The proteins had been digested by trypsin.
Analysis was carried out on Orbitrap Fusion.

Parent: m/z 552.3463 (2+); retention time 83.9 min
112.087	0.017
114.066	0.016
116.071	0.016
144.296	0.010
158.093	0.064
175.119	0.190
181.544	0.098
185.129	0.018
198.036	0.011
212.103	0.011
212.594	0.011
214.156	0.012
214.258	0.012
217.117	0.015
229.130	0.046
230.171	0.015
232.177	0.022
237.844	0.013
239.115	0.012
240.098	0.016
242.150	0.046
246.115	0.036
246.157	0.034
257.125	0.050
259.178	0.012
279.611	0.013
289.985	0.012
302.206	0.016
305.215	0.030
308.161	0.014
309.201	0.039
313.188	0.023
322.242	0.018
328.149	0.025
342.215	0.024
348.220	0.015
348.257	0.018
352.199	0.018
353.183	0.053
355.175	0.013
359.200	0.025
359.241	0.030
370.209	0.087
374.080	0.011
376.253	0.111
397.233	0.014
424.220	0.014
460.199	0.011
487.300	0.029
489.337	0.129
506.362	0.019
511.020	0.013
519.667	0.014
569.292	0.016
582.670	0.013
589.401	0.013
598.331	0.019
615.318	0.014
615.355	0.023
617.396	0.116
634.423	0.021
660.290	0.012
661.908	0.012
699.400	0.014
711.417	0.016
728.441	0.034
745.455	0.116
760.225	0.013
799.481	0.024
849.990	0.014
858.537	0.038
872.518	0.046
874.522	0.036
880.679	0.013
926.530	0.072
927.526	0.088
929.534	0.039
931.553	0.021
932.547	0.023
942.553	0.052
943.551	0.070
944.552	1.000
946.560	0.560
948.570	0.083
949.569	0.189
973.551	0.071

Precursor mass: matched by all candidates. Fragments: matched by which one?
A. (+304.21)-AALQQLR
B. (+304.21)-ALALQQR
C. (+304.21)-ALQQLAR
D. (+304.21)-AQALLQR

Answer: C, (+304.21)-ALQQLAR.

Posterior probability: 0.99
Peak identities: y1 = 175.119; y2 = 246.157; y3 = 359.241; y4 = 487.300; y5 = 615.355; y6 = 728.441; b1 = 376.253; b2 = 489.337; b3 = 617.396; b4 = 745.455; b5 = 858.537; y1-NH3 = 158.093; y2-NH3 = 229.130; y3-NH3 = 342.215; y5-NH3 = 598.331; y6-NH3 = 711.417; a1 = 348.257; a3 = 589.401; internal-QLA = 313.188; internal-LQQ = 370.209; imm R-NH3 = 112.087; intact tag = 305.215